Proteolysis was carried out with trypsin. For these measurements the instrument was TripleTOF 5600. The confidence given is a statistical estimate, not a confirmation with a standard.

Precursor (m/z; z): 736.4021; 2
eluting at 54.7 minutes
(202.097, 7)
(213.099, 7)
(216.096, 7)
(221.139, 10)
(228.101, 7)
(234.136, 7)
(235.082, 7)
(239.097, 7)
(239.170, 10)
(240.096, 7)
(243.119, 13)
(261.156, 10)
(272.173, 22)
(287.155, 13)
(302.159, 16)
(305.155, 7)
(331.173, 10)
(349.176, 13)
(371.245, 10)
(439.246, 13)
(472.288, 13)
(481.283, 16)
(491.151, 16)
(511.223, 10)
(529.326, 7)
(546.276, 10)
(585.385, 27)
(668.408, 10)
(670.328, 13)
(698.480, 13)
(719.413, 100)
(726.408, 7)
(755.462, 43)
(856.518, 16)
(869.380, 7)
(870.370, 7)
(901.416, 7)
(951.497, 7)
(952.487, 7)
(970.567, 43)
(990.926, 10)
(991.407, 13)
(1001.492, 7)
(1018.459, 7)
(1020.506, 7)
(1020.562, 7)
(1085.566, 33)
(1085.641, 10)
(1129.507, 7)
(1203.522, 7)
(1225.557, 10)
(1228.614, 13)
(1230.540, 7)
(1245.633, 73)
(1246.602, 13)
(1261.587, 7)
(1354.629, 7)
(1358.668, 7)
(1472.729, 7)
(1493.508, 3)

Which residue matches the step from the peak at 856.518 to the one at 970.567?
Peak-to-peak difference 114.049; matches asparagine (N), residue mass 114.043.

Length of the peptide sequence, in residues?
Number of residues: 13.

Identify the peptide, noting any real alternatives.
IIC(cam)DNTGILTVPR, 0.99

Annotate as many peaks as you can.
{"y11": 1245.633, "y9": 970.567, "y2": 272.173, "y8": 856.518, "y4": 472.288, "y11-NH3": 1228.614, "y3": 371.245}